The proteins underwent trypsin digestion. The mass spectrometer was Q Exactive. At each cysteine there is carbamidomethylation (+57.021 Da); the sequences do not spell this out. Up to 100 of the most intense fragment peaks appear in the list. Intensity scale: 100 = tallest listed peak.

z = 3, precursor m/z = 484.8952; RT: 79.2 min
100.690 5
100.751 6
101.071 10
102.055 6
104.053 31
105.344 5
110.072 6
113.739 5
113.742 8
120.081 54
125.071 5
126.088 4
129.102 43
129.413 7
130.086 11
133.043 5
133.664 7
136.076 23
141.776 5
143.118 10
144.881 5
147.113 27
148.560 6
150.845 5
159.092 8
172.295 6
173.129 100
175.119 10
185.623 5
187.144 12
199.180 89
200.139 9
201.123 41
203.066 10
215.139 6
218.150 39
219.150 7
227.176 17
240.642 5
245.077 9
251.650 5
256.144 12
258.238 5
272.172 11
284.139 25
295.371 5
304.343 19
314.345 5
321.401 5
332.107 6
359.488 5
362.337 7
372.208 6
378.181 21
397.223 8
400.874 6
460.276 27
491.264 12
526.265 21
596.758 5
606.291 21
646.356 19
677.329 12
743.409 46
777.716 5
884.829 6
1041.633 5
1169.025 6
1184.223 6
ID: SILSDEMADLCAK
Reliability: 99%
Also possible: none in contention
Precursor mass error: +0.1 ppm; Precursor neutral mass: 1451.664 Da; Residues whose order the peaks leave open: S1-I2, L3-M7
Marked peaks: a(2) 173.129, y(1)-18 129.102, b(2) 201.123, y(2) 218.150, imm M 104.053, y(1) 147.113, y(3) 378.181, y(5) 606.291, y(4) 491.264, y(6) 677.329, y(1)-17 130.086, y(2)-18 200.139, imm E 102.055, SDE internal 332.107, imm C(cam) 133.043